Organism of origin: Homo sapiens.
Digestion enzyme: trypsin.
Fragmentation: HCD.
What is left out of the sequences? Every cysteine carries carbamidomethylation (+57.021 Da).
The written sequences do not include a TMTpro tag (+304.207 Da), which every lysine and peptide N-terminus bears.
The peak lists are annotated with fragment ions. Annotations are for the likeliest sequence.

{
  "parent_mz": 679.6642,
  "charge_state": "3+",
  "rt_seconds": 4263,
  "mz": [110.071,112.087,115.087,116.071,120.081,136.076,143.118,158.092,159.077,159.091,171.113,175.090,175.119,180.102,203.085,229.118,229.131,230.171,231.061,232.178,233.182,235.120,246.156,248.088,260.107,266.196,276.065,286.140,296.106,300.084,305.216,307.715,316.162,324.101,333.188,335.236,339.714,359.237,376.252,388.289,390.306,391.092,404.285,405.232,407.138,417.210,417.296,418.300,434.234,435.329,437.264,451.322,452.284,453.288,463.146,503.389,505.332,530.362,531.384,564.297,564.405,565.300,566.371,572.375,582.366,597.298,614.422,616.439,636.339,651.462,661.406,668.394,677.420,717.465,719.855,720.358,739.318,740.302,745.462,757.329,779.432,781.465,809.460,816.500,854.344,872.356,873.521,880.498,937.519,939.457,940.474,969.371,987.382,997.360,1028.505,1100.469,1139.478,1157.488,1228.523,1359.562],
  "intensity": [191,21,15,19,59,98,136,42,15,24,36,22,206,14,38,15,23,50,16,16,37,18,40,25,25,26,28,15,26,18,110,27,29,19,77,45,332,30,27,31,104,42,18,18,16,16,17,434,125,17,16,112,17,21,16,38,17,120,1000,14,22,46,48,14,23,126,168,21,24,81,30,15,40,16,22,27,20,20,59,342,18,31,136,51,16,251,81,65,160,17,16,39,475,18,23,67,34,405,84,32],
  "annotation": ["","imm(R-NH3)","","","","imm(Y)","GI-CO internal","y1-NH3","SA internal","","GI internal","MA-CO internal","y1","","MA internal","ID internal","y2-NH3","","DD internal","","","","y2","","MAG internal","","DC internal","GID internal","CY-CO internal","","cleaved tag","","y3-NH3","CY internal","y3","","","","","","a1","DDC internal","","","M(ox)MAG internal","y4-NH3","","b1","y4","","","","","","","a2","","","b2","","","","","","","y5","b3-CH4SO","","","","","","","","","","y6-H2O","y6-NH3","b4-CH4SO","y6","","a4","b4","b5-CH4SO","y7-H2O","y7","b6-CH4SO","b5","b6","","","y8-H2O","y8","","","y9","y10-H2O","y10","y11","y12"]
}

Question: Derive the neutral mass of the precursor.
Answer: 2035.971 Da, the result of (m/z minus 1.00728) times 3.

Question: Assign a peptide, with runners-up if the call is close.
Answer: LLM(ox)MAGIDDCYTSAR [0.95]

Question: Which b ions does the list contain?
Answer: b1, b2, b4, b5 and b6.